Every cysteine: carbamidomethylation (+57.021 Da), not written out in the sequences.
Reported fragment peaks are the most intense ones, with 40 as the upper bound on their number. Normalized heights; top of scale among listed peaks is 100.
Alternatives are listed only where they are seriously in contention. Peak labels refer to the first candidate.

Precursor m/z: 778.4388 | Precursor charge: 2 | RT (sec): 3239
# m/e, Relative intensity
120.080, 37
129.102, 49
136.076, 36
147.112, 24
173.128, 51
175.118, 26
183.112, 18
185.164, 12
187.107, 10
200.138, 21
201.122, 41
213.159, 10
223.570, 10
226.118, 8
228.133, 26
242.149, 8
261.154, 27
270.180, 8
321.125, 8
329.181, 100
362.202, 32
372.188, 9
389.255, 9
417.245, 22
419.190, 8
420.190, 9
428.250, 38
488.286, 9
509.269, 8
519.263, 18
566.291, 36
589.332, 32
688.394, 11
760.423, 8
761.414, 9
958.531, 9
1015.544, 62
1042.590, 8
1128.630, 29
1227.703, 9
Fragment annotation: 147.112 [y1]; 417.245 [y4]; 488.286 [y5]; 589.332 [y6]; 688.394 [y7]; 958.531 [y10]; 1015.544 [y11]; 1128.630 [y12]; 1227.703 [y13]; 201.122 [b2]; 329.181 [b3]; 428.250 [b4]; 129.102 [y1-H2O]; 200.138 [y2-H2O]; 183.112 [b2-H2O]; 173.128 [a2]; 185.164 [internal-VI-CO]; 213.159 [internal-VI]; 228.133 [internal-QV]; 242.149 [internal-LQ]; 270.180 [internal-VIG]; 372.188 [internal-TAAQ]
Proposed sequence: SLQVIGGNVVTAAQAK
Probability: 99%
Modifications: none
From protein: Inosine-5'-monophosphate dehydrogenase 2 (Impdh2, P24547)
Residues: 296-311
Cleavage: one end was not made by the enzyme

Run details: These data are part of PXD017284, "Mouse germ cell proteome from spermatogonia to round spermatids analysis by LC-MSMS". The biological material was derived from Mus musculus. The sample: material: male germ cells; fraction: fraction 5. Digestion enzyme: trypsin. The instrument in this experiment was Q Exactive HF; ions were fragmented by HCD.